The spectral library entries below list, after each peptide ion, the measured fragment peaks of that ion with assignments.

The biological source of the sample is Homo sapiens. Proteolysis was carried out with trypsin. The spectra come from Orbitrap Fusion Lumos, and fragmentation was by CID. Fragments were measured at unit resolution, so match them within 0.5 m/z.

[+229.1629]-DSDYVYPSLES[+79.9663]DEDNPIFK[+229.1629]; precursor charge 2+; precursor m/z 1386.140
523.4[12] (y(2))
547.2[40] (b(3))
548.1[4] (b(3) isotope)
682.3[4] (a(4))
710.2[26] (b(4))
711.2[4] (b(4) isotope)
733.4[18] (y(4))
781.3[9] (a(5))
809.3[60] (b(5))
810.4[5] (b(5) isotope)
847.5[53] (y(5))
848.6[5] (y(5) isotope)
944.4[11] (a(6))
954.5[6] (b(6)-H2O)
962.4[6] (y(6))
971.6[8]
972.5[100] (b(6))
1069.3[3] (b(7))
1073.7[7] (y(7)-H2O)
1091.7[28] (y(7))
1156.5[6] (b(8))
1206.7[10] (y(8))
1251.6[6] (b(9)-H2O)
1269.6[8] (b(9))
1275.7[10] (y(9)-H3PO4)
1289.0[12]
1319.5[6]
1346.3[12]
1353.6[7]
1355.8[4]
1361.6[4]
1368.3[4]
1398.6[6] (b(10))
1404.6[8] (y(10)-H3PO4)
1405.5[4] (y(10)-H3PO4 isotope)
1445.6[6]
1467.7[6] (b(11)-H3PO4)
1517.8[4] (y(11)-H3PO4)
1582.7[17] (b(12)-H3PO4)
1583.7[4] (b(12)-H3PO4 isotope)
1604.9[10] (y(12)-H3PO4)
1616.0[3]
1680.7[7] (b(12))
1683.8[8]
1684.8[6]
1701.1[5]
1701.9[84] (y(13)-H3PO4)
1703.0[39] (y(13)-H3PO4 isotope)
1720.0[3]
1750.1[4]
1781.7[3]
1799.8[33] (y(13))
1800.8[9] (y(13) isotope)
1808.7[4]
1826.7[32] (b(14)-H3PO4)
1827.7[11] (b(14)-H3PO4 isotope)
1846.8[3]
1864.8[33] (y(14)-H3PO4)
1865.8[10] (y(14)-H3PO4 isotope)
1924.9[23] (b(14))
1940.7[9] (b(15)-H3PO4)
1942.0[4]
1962.7[13] (y(14))
1963.8[9] (y(14) isotope)
Estimated probability: 0.99